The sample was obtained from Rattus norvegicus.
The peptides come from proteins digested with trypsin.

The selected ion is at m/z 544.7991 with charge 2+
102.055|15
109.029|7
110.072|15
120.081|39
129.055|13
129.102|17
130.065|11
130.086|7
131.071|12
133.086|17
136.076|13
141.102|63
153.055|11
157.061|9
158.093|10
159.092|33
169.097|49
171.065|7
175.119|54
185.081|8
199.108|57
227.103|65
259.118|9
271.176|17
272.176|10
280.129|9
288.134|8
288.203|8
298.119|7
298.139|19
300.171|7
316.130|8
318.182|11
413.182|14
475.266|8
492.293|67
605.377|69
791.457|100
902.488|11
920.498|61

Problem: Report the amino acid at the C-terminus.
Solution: Arginine, symbol R.

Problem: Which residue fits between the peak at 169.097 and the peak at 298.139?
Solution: The step is 129.042; glutamate (E) has residue mass 129.043 and matches it.

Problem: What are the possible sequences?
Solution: {"APEWLGFIR": "99%"}

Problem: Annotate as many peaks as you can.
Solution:
175.119  y1
288.203  y2
492.293  y4
605.377  y5
791.457  y6
920.498  y7
169.097  b2
298.139  b3
158.093  y1-NH3
271.176  y2-NH3
475.266  y4-NH3
902.488  y7-H2O
280.129  b3-H2O
141.102  a2
199.108  int. PE-CO
227.103  int. PE
272.176  int. WL-CO
288.134  int. EW-CO
298.119  int. EW-H2O
300.171  int. WL
316.130  int. EW
318.182  int. LGF
413.182  int. PEW
102.055  Imm-E
120.081  Imm-F
159.092  Imm-W

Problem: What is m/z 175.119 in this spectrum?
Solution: You are looking at y1 at m/z 175.119, which corresponds to the last residue (R), charge 1+.

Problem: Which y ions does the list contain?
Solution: y1, y2, y4, y5, y6 and y7.

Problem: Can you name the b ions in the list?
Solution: b2 and b3.

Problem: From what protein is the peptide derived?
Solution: RCG21092 (rCG_21092, A6KDI1), residues 63 to 71 (other genes whose proteins hold it: 1).